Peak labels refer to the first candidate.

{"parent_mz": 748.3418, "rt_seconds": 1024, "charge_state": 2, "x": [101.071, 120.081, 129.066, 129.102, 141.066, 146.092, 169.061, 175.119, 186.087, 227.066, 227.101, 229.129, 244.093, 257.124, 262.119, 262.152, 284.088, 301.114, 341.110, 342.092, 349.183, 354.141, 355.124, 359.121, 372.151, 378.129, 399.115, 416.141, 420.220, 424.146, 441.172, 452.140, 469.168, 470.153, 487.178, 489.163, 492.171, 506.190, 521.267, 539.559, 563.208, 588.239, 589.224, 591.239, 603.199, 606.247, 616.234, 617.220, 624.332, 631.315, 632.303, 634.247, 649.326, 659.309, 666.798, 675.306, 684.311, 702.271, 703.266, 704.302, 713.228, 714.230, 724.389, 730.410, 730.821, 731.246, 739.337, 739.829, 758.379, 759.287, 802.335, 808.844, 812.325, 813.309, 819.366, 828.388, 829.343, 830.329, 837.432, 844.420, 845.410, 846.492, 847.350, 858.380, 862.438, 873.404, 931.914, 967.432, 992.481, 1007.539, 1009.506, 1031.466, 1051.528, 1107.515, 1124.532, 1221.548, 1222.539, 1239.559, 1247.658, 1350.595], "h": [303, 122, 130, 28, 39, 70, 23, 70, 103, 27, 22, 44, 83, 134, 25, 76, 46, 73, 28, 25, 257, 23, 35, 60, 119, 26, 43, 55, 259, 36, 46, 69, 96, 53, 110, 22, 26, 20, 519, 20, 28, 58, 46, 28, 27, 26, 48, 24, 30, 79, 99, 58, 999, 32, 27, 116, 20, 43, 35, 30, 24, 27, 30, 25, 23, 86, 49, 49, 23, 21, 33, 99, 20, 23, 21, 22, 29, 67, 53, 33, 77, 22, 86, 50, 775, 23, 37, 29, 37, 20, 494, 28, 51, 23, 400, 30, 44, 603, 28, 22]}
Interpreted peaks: 101.071 is a2, 120.081 is Imm-F, 129.066 is b2, 175.119 is y1, 186.087 is int(GQ), 229.129 is a3, 244.093 is int(QD), 257.124 is b3, 262.119 is int(FN), 262.152 is y2, 301.114 is int(GQD), 349.183 is y3, 354.141 is b4-H2O, 355.124 is b4-NH3, 359.121 is int(QDD), 372.151 is b4, 378.129 is int(DDF), 416.141 is int(GQDD), 420.220 is y4, 469.168 is b5-H2O, 470.153 is b5-NH3, 487.178 is b5, 492.171 is int(DDFN), 506.190 is int(QDDF), 521.267 is y5, 606.247 is a6, 616.234 is b6-H2O, 617.220 is b6-NH3, 631.315 is y6-H2O, 632.303 is y6-NH3, 634.247 is b6, 649.326 is y6, 675.306 is y12-H2O++, 684.311 is y12++, 739.337 is precursor-H2O++, 739.829 is precursor-NH3++, 819.366 is a8, 829.343 is b8-H2O, 830.329 is b8-NH3, 844.420 is y8-H2O, 845.410 is y8-NH3, 847.350 is b8, 862.438 is y8, 992.481 is y9-NH3, 1009.506 is y9, 1107.515 is y10-NH3, 1124.532 is y10, 1221.548 is y11-H2O, 1222.539 is y11-NH3, 1239.559 is y11, 1350.595 is y12-NH3
Suggested sequence: AGQDDFNVQTASSR
Confidence: near certain
PTMs: none | Theoretical neutral mass: 1494.6699 Da | Precursor mass error: -0.6 ppm | Share of listed intensity explained: 81% | Bond coverage: 11 of 13 | From protein: Uncharacterized protein (Amuc_1385, B2UKT6) | Location: 21-34 | Species: Akkermansia muciniphila | Stretches of unproven order: A1-G2, N7-V8

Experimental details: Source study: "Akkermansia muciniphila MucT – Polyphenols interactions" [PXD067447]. Sample species: Akkermansia muciniphila ATCC BAA-835. The sample: strain: MucT (ATCC BAA-835); material: cells; medium: basal medium; treatment: vehicle control; time: 21 h. Proteolysis: trypsin. Acquisition: HCD on Orbitrap Exploris 480.